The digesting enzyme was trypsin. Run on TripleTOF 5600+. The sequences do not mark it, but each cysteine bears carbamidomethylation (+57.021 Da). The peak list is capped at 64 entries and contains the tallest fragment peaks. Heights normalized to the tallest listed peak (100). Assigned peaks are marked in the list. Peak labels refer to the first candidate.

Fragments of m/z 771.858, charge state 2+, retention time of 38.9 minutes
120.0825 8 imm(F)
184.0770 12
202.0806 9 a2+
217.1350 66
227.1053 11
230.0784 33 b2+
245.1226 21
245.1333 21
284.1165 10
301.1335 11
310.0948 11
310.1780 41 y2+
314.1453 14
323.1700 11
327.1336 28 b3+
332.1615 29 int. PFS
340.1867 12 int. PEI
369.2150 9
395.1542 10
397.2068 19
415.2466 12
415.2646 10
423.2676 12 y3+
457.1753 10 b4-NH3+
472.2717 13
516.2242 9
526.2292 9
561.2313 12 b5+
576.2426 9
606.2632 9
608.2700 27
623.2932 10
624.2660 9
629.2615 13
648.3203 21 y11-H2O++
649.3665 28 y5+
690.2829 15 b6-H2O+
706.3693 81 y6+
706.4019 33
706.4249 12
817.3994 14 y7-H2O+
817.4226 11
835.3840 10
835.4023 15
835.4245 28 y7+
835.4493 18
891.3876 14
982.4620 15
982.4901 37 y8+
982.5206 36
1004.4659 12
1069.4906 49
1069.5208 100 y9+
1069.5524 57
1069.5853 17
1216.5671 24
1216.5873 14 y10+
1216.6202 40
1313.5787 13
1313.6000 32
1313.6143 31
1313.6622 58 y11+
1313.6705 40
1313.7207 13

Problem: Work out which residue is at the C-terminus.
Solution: Lysine (K).

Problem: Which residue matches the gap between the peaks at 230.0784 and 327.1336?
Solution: The distance between the peaks is 97.0552, which fits the residue mass of proline (P), 97.0528.

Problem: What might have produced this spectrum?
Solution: NDPFSFEGPEIYK
Confidence: 99%
Could also be: -

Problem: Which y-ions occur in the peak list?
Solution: y2, y3, y5, y6, y7, y8, y9, y10 and y11.

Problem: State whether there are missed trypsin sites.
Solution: None were missed.

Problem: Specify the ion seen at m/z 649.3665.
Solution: The identity of the m/z 649.3665 peak is y5+: the last 5 residues (PEIYK), charge 1+.